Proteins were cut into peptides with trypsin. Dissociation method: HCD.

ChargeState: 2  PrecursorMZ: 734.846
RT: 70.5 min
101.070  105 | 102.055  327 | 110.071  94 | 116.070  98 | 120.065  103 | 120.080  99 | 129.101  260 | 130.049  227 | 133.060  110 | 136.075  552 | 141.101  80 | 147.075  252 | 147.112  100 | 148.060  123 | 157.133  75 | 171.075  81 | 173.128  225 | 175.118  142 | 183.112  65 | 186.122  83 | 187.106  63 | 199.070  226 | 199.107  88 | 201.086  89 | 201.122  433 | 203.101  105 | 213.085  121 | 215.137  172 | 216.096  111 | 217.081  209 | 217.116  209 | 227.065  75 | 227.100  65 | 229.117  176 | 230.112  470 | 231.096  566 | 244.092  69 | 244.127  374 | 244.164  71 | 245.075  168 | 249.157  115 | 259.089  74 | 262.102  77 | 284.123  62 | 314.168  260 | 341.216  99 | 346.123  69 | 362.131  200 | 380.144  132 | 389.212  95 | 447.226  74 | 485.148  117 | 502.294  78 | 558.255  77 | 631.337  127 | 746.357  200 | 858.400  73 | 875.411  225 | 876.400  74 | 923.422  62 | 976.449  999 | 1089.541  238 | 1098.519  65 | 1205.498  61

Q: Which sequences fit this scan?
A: ESYITEDEIVDR 0.99

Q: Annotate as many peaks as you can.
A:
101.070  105 [?] | 102.055  327 [a1+] | 110.071  94 [?] | 116.070  98 [?] | 120.065  103 [?] | 120.080  99 [?] | 129.101  260 [?] | 130.049  227 [?] | 133.060  110 [?] | 136.075  552 [immonium Y] | 141.101  80 [?] | 147.075  252 [?] | 147.112  100 [?] | 148.060  123 [?] | 157.133  75 [?] | 171.075  81 [?] | 173.128  225 [?] | 175.118  142 [y1+] | 183.112  65 [?] | 186.122  83 [?] | 187.106  63 [?] | 199.070  226 [b2-H2O+] | 199.107  88 [?] | 201.086  89 [?] | 201.122  433 [?] | 203.101  105 [?] | 213.085  121 [?] | 215.137  172 [?] | 216.096  111 [?] | 217.081  209 [b2+] | 217.116  209 [?] | 227.065  75 [?] | 227.100  65 [?] | 229.117  176 [?] | 230.112  470 [?] | 231.096  566 [?] | 244.092  69 [?] | 244.127  374 [?] | 244.164  71 [?] | 245.075  168 [?] | 249.157  115 [?] | 259.089  74 [?] | 262.102  77 [?] | 284.123  62 [?] | 314.168  260 [?] | 341.216  99 [?] | 346.123  69 [internal TED] | 362.131  200 [b3-H2O+] | 380.144  132 [b3+] | 389.212  95 [y3+] | 447.226  74 [?] | 485.148  117 [?] | 502.294  78 [y4+] | 558.255  77 [?] | 631.337  127 [y5+] | 746.357  200 [y6+] | 858.400  73 [?] | 875.411  225 [y7+] | 876.400  74 [?] | 923.422  62 [?] | 976.449  999 [y8+] | 1089.541  238 [y9+] | 1098.519  65 [?] | 1205.498  61 [?]

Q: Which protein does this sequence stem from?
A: HAD family hydrolase (GXM18_22030, A0ABX6JCP8), residues 58 to 69.

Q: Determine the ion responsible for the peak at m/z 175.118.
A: The peak at m/z 175.118 comes from y1+, that is, the last residue (R), charge 1+.